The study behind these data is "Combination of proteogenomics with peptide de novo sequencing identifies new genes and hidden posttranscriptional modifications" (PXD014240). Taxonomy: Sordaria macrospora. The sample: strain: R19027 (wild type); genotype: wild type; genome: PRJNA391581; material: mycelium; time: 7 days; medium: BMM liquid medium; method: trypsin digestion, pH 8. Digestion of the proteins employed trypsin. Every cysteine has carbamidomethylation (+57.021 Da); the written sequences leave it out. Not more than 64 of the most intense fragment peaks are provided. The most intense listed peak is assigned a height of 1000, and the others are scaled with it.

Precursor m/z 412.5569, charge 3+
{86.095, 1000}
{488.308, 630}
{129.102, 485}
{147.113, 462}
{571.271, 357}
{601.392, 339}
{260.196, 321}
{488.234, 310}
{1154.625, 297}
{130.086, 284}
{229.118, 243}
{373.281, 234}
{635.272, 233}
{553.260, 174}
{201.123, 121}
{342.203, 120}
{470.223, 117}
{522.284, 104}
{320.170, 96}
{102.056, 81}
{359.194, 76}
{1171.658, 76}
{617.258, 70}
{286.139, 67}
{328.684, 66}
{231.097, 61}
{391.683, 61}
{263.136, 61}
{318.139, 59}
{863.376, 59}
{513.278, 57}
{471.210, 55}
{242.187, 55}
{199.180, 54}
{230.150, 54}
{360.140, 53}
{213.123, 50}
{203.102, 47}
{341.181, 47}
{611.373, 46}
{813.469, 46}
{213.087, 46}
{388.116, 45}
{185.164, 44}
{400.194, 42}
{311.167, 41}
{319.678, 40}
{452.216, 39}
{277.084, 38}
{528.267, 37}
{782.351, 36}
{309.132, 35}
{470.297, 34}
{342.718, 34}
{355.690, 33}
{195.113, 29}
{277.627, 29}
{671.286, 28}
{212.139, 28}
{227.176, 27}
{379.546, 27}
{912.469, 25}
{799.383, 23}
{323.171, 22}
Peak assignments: y1 +K at 147.11; y2 +L at 260.20; y3 +L at 373.28; y4 +D at 488.31; y5 +I at 601.39; b2 +KT at 230.15; b3 +E at 359.19; b4 +E at 488.23; b5 +M(ox) at 635.27; b5++ at 318.14; b7 +ID at 863.38; y1-H2O at 129.10; y1-NH3 at 130.09; y2-H2O at 242.19; y4-H2O at 470.30; y7-CH4SO at 813.47; b2-H2O at 212.14; b2-NH3 at 213.12; b3-H2O at 341.18; b4-H2O at 470.22; b4-NH3 at 471.21; b5-CH4SO at 571.27; b5-H2O at 617.26; b5-H2O++ at 309.13; b7-CH4SO at 799.38; b8-CH4SO at 912.47; int(LL-CO) at 199.18; int(ID-CO) at 201.12; int(TE-CO) at 203.10; int(TE-H2O) at 213.09; int(LL) at 227.18; int(ID) at 229.12; int(TE) at 231.10; int(EM(ox)) at 277.08; int(IDL) at 342.20; int(TEE) at 360.14; imm(L/I) at 86.10; imm(E) at 102.06
Proposed peptides:
* KTEEM(ox)IDLLK (very high)
Theoretical neutral mass: 1234.6479 Da
Precursor error: +0.8 ppm
Share of listed intensity explained: 80%
Cleavages seen: 8 of 9
Protein match: Uncharacterized protein (SMACR_06020, A0A8S8ZFK3)
Residues: 175-184
Precursor neutral mass: 1234.649 Da
Residues whose order the peaks leave open: K1-T2